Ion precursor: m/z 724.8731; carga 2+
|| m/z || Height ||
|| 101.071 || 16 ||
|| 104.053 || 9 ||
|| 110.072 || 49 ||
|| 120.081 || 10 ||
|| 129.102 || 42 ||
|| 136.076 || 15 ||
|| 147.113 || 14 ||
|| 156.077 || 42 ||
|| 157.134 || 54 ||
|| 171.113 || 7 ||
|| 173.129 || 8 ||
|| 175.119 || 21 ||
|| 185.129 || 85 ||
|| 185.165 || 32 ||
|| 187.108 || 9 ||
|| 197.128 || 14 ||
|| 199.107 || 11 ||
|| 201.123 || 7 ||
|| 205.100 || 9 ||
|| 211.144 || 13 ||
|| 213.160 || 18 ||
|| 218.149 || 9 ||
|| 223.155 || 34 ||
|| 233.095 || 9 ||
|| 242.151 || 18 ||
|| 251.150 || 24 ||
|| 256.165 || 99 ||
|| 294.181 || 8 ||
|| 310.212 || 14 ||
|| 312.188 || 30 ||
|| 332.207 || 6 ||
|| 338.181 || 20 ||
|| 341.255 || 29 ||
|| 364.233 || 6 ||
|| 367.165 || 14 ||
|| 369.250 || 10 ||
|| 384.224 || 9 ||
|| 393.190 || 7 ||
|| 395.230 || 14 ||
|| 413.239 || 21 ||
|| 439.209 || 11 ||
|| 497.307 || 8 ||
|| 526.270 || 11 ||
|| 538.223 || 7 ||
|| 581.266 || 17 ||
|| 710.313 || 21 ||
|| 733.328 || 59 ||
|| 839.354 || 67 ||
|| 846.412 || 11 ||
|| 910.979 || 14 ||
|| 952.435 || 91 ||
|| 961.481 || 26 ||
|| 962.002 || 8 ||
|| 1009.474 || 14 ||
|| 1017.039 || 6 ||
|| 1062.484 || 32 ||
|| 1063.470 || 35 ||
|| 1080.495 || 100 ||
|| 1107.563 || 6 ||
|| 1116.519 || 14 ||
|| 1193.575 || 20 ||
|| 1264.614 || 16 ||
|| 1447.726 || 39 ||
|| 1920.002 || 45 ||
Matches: {"LAAIQLEENEYR": "near certain, 99%"}
Molecular formula: C63H101N17O22
Theoretical neutral mass: 1447.7307 Da
Share of listed intensity explained: 51%
Bond coverage: 9 of 11
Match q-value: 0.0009
Source protein: Myosin motor domain-containing protein (NEMVEDRAFT_v1g60683, A7RUF8)
Protein positions: 28-39
Order taken from the database: L1-A2, N9-E10
Fragment matches:
mz,ion
175.119,y1
338.181,y2
581.266,y4
710.313,y5
839.354,y6
952.435,y7
1080.495,y8
1193.575,y9
1264.614,y10
185.129,b2
256.165,b3
369.250,b4
497.307,b5
1062.484,y8-H2O
1063.470,y8-NH3
157.134,a2
341.255,a4
242.151,internal IQ
384.224,internal AAIQ
101.071,imm(Q)
136.076,imm(Y)

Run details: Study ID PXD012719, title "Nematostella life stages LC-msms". The biological material was derived from Nematostella vectensis. Enzyme: trypsin. Data acquired on Q Exactive. The software merged each recognised isotope cluster into one peak at charge 1.